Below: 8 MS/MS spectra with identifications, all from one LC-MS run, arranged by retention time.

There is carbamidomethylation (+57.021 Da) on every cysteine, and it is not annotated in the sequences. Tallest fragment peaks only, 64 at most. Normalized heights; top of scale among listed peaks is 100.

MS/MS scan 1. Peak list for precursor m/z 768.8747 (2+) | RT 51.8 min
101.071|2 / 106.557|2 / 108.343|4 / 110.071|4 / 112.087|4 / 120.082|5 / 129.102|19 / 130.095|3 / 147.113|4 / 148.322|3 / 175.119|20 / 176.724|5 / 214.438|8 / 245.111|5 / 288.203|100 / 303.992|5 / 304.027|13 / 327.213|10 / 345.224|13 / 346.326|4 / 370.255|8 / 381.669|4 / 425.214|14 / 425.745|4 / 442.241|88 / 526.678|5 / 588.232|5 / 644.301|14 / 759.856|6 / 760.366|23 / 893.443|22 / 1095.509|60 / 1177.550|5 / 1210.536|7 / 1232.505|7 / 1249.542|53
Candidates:
1. RVAN(+0.98)SDNTQFDLR [85%]
PTMs: deamidation on N4
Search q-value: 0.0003
Neutral mass: 1535.735 Da
Peak annotations:
mz,ion
288.203,y2
442.241,b4
1095.509,y9
1249.542,b11
760.366,precursor-NH3^2+
893.443,y7
175.119,y1
644.301,b6
425.214,b4-NH3
327.213,b3
1210.536,y10
120.082,F immonium
112.087,R-NH3 immonium
101.071,Q immonium

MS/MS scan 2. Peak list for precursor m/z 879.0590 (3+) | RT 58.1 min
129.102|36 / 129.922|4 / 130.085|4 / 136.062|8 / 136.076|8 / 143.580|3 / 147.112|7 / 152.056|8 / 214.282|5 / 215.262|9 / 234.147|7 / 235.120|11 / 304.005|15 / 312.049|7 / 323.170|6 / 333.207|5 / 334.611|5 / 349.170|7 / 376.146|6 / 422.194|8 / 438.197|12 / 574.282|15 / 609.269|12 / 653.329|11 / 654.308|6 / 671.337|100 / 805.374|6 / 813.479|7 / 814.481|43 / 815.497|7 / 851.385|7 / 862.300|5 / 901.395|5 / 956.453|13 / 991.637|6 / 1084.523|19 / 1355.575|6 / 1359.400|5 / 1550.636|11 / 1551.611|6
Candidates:
1. KMGYEPHLQPYDCNTEPPQDSK with an M+1 precursor [90%]
PTMs: only the fixed ones
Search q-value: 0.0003
Neutral mass: 2634.155 Da (M+1 peak)
Peak annotations:
mz,ion
671.337,y6
129.102,y1-H2O
1084.523,b9
574.282,y5
956.453,b8
438.197,internal PPQD
609.269,b5
1550.636,y13
653.329,y6-H2O
235.120,internal PH
422.194,b7^2+
136.076,Y immonium
147.112,y1
234.147,y2
349.170,y3
654.308,y6-NH3
376.146,internal PYD
323.170,internal PPQ
130.085,y1-NH3

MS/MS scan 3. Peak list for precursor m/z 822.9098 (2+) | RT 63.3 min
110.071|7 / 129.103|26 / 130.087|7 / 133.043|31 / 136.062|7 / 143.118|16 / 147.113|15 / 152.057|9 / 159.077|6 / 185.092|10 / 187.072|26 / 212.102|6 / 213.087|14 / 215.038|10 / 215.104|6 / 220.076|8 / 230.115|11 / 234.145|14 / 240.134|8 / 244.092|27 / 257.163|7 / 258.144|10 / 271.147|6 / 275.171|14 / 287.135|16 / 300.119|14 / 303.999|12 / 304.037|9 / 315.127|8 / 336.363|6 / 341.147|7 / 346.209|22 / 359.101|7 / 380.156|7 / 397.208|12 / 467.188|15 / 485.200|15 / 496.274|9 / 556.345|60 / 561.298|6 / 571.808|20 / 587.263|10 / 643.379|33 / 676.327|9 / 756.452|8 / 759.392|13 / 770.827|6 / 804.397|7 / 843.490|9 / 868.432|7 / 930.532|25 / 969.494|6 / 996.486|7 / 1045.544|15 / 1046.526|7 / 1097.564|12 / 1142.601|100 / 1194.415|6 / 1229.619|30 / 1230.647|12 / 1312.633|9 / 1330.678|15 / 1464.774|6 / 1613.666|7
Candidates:
1. GEGATSPN(+0.98)SSLSPLAQK [99%]
PTMs: deamidation on N8
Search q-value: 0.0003
Neutral mass: 1643.805 Da
Peak annotations:
mz,ion
1142.601,y11
556.345,y5
643.379,y6
1229.619,y12
244.092,b3
129.103,y1-H2O
187.072,b2
930.532,y9
346.209,y3
571.808,y11^2+
287.135,a4
1045.544,y10
1330.678,y13
485.200,b6-H2O
147.113,y1
275.171,y2
213.087,internal PN(+0.98)
300.119,internal SPN(+0.98)
230.115,internal GAT
258.144,y2-NH3
185.092,internal SP
587.263,internal PN(+0.98)SSLS
843.490,y8
315.127,b4
756.452,y7
257.163,y2-H2O
130.087,y1-NH3
212.102,internal GAT-H2O
159.077,a2

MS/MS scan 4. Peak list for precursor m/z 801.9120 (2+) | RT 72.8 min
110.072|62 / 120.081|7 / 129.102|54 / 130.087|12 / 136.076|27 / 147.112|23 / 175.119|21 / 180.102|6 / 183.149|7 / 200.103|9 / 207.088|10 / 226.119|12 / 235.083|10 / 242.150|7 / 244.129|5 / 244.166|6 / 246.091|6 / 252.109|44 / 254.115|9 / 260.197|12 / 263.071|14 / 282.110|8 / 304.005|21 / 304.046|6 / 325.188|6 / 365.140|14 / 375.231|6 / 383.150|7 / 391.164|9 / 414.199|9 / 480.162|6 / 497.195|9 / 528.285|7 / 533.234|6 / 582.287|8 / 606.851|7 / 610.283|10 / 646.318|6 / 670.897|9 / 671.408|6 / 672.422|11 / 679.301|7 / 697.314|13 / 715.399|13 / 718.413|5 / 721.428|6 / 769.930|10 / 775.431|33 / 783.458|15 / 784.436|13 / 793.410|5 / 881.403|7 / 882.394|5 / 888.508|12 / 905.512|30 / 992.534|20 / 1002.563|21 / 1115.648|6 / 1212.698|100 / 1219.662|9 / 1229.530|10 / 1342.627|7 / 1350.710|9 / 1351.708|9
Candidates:
1. HNMNLSPSYGQLIK with an M+1 precursor [99%]
PTMs: none
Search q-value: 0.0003
Neutral mass: 1601.809 Da (M+1 peak)
Peak annotations:
mz,ion
110.072,H immonium
129.102,y1-H2O
252.109,b2
905.512,y8
136.076,Y immonium
147.112,y1
992.534,y9
365.140,b3-H2O
697.314,b6
130.087,y1-NH3
260.197,y2
1229.530,b11
235.083,b2-NH3
610.283,b5
1351.708,y12 isotope
497.195,b4
1350.710,y12
1219.662,y11
582.287,a5
881.403,b8
1342.627,b12
383.150,b3
679.301,b6-H2O
533.234,internal PSYGQ
721.428,y6
646.318,internal PSYGQL
480.162,b4-NH3

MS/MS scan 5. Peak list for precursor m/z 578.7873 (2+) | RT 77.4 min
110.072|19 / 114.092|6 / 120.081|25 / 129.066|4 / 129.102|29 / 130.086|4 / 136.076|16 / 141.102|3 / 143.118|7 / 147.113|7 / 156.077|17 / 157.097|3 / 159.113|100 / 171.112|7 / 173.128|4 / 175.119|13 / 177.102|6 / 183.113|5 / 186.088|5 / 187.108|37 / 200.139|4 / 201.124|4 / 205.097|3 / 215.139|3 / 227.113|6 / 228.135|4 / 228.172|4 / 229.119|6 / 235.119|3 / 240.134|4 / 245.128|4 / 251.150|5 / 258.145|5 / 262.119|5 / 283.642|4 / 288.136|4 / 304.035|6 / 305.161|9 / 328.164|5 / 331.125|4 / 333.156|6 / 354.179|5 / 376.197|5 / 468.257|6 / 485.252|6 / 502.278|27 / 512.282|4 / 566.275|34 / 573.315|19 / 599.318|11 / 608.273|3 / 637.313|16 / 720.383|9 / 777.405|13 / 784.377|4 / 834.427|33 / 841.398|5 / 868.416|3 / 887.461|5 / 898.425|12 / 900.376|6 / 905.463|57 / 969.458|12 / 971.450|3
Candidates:
1. SVAGGFAPFM(+15.99)R with an M+1 precursor [99%]
PTMs: oxidation on M10
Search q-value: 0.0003
Neutral mass: 1155.560 Da (M+1 peak)
Peak annotations:
mz,ion
159.113,a2
905.463,y9-CH4SO
187.108,b2
566.275,y4
834.427,y8-CH4SO
502.278,y4-CH4SO
120.081,F immonium
573.315,y5-CH4SO
637.313,y5
777.405,y7-CH4SO
175.119,y1
898.425,y8
969.458,y9
720.383,y6-CH4SO
171.112,internal VA
143.118,internal VA-CO
333.156,internal AGGF
177.102,internal GF-CO
258.145,b3
262.119,internal GGF
841.398,y7
354.179,b5-H2O
186.088,internal AGG
228.135,internal VAG
784.377,y6
129.066,internal AG
245.128,internal PF
240.134,b3-H2O
205.097,internal GF

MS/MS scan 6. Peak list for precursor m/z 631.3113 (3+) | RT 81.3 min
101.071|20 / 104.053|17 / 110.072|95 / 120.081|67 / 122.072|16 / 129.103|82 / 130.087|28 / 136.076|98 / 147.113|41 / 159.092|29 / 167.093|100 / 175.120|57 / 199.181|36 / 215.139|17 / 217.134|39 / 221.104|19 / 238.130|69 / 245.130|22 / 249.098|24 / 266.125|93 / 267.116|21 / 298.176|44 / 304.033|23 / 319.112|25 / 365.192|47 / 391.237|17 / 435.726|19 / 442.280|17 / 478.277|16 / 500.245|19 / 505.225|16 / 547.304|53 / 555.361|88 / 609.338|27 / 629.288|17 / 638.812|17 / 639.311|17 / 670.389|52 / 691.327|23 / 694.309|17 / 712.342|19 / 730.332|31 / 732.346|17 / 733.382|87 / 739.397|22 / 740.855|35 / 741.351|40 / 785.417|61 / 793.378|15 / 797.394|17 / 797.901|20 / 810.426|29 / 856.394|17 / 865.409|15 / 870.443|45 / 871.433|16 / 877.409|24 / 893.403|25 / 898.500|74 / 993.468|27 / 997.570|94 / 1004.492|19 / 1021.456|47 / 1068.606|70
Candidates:
1. DRLDETYQHWCVIR with an M+1 precursor [90%]
PTMs: only the fixed ones
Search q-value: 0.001
Neutral mass: 1890.912 Da (M+1 peak)
Peak annotations:
mz,ion
136.076,Y immonium
110.072,H immonium
733.382,y5
175.120,y1
547.304,y4
1021.456,b8
870.443,y6
730.332,b6
159.092,W immonium
993.468,a8
893.403,b7
101.071,Q immonium
500.245,b4
435.726,y6^2+
629.288,b5
865.409,a7

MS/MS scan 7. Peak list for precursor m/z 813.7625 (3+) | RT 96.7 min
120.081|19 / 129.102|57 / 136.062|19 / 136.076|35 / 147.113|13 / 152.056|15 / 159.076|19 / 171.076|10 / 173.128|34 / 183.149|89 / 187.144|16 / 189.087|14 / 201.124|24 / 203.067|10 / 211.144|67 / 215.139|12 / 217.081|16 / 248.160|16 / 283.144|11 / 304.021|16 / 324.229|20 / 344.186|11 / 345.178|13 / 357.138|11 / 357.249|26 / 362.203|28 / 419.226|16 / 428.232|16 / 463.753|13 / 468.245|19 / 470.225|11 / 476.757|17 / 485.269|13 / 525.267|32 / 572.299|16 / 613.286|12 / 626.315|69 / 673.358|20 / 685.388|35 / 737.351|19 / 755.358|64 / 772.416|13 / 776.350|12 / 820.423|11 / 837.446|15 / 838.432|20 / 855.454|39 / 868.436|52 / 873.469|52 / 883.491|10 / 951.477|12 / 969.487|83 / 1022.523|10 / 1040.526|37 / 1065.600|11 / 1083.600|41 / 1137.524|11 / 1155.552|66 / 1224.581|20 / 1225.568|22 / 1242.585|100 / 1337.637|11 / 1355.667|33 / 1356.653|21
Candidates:
1. SLKENLSTPILSN(+0.98)ATLETYNTK with an M+1 precursor [90%]
PTMs: deamidation on N13
Neutral mass: 2438.266 Da (M+1 peak)
Peak annotations:
mz,ion
1242.585,y11
183.149,internal PI-CO
969.487,y8
626.315,y5
211.144,internal PI
1155.552,y10
755.358,y6
129.102,y1-H2O
868.436,y7
873.469,b8
1083.600,b10
855.454,b8-H2O
1040.526,y9
136.076,Y immonium
685.388,b6
173.128,a2
1355.667,y12
525.267,y4
362.203,y3
201.124,b2
1225.568,y11-NH3
324.229,internal PIL
1224.581,y11-H2O
737.351,y6-H2O
476.757,b9-H2O^2+
187.144,internal TL-CO
428.232,b8-H2O^2+
572.299,b5
248.160,y2
189.087,internal ST
772.416,b7
485.269,internal LKEN
345.178,y3-NH3
147.113,y1
951.477,y8-H2O
613.286,y11-NH3^2+
215.139,internal TL
1065.600,b10-H2O
203.067,internal SN(+0.98)
1022.523,y9-H2O
171.076,internal ST-H2O

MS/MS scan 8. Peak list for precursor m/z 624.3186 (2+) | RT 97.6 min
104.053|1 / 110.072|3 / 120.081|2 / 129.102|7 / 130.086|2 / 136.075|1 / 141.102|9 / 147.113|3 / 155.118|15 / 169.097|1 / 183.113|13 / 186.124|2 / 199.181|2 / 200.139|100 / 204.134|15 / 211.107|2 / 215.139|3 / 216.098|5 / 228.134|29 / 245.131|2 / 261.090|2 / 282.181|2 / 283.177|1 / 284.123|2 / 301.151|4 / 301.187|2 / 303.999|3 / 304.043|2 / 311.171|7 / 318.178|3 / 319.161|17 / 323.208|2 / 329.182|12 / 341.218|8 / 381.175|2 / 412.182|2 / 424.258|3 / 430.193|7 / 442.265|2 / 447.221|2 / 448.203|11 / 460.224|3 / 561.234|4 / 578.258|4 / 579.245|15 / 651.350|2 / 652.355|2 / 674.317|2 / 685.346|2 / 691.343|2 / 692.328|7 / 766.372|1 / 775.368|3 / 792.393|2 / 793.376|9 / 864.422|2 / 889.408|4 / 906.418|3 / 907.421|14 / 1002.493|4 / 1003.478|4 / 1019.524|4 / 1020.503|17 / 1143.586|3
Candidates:
1. NILNTLMEN(+0.98)GK [98%]
PTMs: deamidation on N9
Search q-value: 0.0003
Neutral mass: 1246.623 Da
Peak annotations:
mz,ion
200.139,a2
228.134,b2
1020.503,y9
319.161,y3
579.245,y5
204.134,y2
907.421,y8
329.182,internal LNT
448.203,y4
793.376,y7
341.218,b3
129.102,y1-H2O
430.193,y4-H2O
311.171,internal LNT-H2O
692.328,y6
216.098,internal NT
889.408,y8-H2O
1002.493,y9-H2O
1003.478,y9-NH3
561.234,y5-H2O
301.151,y3-H2O
147.113,y1
215.139,internal TL
460.224,internal NTLM
775.368,y7-H2O
261.090,internal ME
442.265,internal ILNT
130.086,y1-NH3
674.317,y6-H2O
211.107,b2-NH3
245.131,internal LM
323.208,b3-H2O
186.124,y2-H2O
104.053,M immonium

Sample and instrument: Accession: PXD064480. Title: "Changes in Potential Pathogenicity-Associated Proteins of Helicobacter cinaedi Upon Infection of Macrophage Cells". Sample organism: Helicobacter cinaedi CCUG 18818 = ATCC BAA-847. Conditions of this sample: strain: ATCC BAA-847. Proteins were digested with trypsin. The experiment used Q Exactive HF as its mass spectrometer.